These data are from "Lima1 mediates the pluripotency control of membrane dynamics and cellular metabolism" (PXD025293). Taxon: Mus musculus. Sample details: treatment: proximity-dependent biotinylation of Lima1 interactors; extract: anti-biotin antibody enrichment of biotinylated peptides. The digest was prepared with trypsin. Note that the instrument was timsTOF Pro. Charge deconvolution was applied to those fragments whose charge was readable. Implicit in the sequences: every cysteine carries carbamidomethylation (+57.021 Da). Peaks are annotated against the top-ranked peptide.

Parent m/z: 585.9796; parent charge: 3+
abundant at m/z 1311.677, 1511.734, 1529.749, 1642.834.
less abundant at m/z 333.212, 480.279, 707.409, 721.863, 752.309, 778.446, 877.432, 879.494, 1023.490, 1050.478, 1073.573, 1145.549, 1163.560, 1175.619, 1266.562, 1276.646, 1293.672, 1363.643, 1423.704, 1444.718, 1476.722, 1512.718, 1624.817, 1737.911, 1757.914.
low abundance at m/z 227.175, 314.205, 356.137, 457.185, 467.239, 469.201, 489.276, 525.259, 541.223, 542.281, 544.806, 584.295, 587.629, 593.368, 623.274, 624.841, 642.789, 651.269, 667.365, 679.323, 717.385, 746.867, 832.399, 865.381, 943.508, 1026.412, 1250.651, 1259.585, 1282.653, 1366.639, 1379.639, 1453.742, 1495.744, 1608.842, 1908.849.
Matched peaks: 227.175 (b2); 314.205 (b3); 333.212 (y3); 356.137 (internal-SMH); 457.185 (internal-SMHT); 480.279 (y4); 525.259 (b10++); 593.368 (y5); 707.409 (y6); 721.863 (y13++); 746.867 (b14-H2O++); 778.446 (y7); 877.432 (b8); 879.494 (y8); 1073.573 (y10); 1145.549 (b11-H2O); 1163.560 (b11); 1276.646 (b12); 1293.672 (y12-H2O); 1311.677 (y12); 1423.704 (b13); 1511.734 (y14-H2O); 1512.718 (y14-NH3); 1529.749 (y14); 1624.817 (y15-H2O); 1642.834 (y15)
Peptide call: LLSMHTGHTANIFSVK [0.99]
Modifications: none; Precursor error: +1.8 ppm; Intensity explained: 65%; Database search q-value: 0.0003; From protein: WD and tetratricopeptide repeats protein 1 (Wdtc1, Q80ZK9); Position in protein: 82-97; Taxon: Mus musculus; Order taken from the database: H5-T6, G7-H8, S14-K16